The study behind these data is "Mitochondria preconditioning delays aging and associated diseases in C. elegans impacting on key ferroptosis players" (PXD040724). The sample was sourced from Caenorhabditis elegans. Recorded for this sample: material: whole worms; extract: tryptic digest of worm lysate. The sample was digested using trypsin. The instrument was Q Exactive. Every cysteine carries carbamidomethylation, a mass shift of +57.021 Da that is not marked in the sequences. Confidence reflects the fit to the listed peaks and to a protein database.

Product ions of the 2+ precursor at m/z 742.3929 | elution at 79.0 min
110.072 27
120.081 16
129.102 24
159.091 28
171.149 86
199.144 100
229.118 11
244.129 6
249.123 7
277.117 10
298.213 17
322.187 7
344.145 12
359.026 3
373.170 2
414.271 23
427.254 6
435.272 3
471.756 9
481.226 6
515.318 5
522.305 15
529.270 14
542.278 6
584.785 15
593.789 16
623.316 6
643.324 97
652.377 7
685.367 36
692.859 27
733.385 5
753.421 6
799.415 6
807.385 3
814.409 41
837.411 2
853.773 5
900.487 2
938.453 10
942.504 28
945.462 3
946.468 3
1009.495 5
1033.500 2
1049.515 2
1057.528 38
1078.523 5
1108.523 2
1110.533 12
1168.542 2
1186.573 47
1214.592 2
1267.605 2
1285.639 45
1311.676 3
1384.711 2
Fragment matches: y2+ +FR (322.187), y3+ +I (435.272), y4+ +S (522.305), y5+ +Y (685.367), y6+ +E (814.409), y7+ +K (942.504), y7++ (471.756), y8+ +D (1057.528), y8++ (529.270), y9+ +E (1186.573), y9++ (593.789), y10+ +V (1285.639), y10++ (643.324), y11+ +V (1384.711), y11++ (692.859), b2+ +VV (199.144), b3+ +V (298.213), b4+ +E (427.254), b5+ +D (542.278), b7+ +KE (799.415), b9+ +YS (1049.515), y9-H2O++ (584.785), b8-NH3+ (945.462), a2+ (171.149), prec-H2O++ (733.385), internal-VE (229.118), internal-DK (244.129), internal-VED (344.145), internal-EDK (373.170), immonium F (120.081), b8-NH3+ iso1 (946.468)
Assignment: VVVEDKEYSIFR
How sure: 0.99
PTMs: none | Cleavages seen: 10 of 11 | Precursor neutral mass: 1482.771 Da | Order taken from the database: F11-R12